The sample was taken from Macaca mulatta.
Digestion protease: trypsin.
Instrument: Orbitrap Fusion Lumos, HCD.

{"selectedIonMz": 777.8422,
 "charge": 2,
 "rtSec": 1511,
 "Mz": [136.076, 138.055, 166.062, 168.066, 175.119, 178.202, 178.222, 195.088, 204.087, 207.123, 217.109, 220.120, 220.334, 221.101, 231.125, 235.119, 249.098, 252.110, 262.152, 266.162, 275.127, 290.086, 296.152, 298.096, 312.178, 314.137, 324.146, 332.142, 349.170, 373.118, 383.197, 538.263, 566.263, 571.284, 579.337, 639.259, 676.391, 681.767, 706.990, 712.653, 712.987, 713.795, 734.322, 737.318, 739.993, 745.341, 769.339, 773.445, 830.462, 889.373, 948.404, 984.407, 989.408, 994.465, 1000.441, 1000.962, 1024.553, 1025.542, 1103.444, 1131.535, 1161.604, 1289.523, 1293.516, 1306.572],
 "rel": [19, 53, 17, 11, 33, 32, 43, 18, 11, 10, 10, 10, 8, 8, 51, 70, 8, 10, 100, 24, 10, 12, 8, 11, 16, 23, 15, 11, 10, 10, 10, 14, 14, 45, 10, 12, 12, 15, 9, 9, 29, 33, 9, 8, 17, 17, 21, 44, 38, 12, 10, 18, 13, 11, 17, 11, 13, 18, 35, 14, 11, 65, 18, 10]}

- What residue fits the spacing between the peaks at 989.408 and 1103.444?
  Observed difference: 114.036. Matching residue: asparagine (N). Residue mass: 114.043.

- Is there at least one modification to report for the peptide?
  Yes. The peptide carries the following: carbamidomethylation on C6.

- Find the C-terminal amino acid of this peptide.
  Arginine, symbol R.

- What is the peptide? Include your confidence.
  KHWNEC(+57.02)EPPDSR
Match confidence: very strong

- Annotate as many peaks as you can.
  y1 175.12; y2 262.15; b2 266.16; y5 571.28; y11^2 713.80; b7 984.41; y8 989.41; y9 1103.44; y10 1289.52

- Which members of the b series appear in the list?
  b2 and b7.

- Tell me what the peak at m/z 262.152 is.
  Ion: y2. m/z: 262.152. Corresponds to the last 2 residues (SR), charge 1+.

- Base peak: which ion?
  mz=262.152; ion=y2; description=the last 2 residues (SR), charge 1+